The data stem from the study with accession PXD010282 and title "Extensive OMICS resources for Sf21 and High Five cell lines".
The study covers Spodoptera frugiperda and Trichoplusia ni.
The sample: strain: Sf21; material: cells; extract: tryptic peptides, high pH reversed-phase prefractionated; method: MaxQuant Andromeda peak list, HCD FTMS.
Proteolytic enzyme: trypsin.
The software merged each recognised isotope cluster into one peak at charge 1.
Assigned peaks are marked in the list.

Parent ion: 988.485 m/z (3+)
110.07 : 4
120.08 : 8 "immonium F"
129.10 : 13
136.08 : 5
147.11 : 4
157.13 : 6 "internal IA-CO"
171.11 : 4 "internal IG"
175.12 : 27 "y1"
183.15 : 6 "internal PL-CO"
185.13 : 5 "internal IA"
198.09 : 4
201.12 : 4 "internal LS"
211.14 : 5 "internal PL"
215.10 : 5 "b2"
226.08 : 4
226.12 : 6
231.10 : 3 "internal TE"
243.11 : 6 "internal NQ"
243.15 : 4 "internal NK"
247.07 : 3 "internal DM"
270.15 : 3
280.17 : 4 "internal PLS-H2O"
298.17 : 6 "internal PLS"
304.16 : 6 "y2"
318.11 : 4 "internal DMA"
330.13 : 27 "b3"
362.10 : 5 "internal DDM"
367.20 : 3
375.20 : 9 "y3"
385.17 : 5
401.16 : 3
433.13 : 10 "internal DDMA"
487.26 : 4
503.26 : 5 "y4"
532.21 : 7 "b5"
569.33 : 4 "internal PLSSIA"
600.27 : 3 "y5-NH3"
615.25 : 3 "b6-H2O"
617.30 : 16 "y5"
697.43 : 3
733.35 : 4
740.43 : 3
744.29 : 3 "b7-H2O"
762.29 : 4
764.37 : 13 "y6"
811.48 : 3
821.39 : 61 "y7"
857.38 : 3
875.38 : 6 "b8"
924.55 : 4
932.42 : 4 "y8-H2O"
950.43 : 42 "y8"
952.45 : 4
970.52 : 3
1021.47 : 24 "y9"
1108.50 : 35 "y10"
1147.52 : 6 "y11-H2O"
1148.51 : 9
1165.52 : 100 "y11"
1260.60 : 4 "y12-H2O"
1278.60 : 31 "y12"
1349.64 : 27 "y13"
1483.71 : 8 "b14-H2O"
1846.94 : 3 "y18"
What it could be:
1. VDDMATELNKPLSSIAIGSAEGFNQAER (99%)
Mods: none
Chemical formula: C125H203N35O46S
Bond coverage: 18 of 27
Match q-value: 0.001
Residues the ladder does not order: V1-D2, M4-A5, T6-L8, N9-K10, P11-I15